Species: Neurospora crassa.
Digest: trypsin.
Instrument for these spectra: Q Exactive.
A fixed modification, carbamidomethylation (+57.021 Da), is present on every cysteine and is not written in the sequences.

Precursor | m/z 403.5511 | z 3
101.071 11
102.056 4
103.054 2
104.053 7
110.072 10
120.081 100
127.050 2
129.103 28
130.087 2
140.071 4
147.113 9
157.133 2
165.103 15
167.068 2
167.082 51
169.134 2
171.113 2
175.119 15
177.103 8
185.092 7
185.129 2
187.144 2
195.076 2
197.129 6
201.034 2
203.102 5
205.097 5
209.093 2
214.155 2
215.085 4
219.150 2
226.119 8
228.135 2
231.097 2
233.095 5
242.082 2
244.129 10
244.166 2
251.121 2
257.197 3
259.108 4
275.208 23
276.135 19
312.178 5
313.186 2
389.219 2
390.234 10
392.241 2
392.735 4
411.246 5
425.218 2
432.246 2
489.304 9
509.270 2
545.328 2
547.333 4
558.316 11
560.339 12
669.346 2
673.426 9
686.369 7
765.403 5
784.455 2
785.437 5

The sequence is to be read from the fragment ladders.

Since the precursor at m/z 403.5511 has charge 3+, its neutral mass is 1207.631 Da.

The y series is read from the C-terminus and starts from water plus a proton (19.018):
y1 147.113: +128.095 = K
y2 275.208: +128.095 = K
y3 390.234: +115.026 = D
y4 489.304: +99.070 = V
y5 560.339: +71.035 = A
y6 673.426: +113.087 = L/I
From the final y ion to the whole peptide (MH+): 535.21 = an unresolved gap

These steps get as far as <gap 535.21>LAVDKK, leaving the gaps open. Leu and Ile weigh the same, so both are written L.

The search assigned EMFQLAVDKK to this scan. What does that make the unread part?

The gap of 535.21 is EMFQ, calculated 535.210.
The whole peptide comes to 1207.627 Da, against 1207.631 measured.

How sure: 99%
Annotated peaks:
147.113	y1
275.208	y2
390.234	y3
489.304	y4
560.339	y5
673.426	y6
129.103	y1-H2O
130.087	y1-NH3
257.197	y2-H2O
784.455	y7-NH3
392.241	y7-H2O++
392.735	y7-NH3++
102.056	a1
233.095	a2
313.186	int QLA
389.219	int FQL
101.071	imm(Q)
104.053	imm(M)
120.081	imm(F)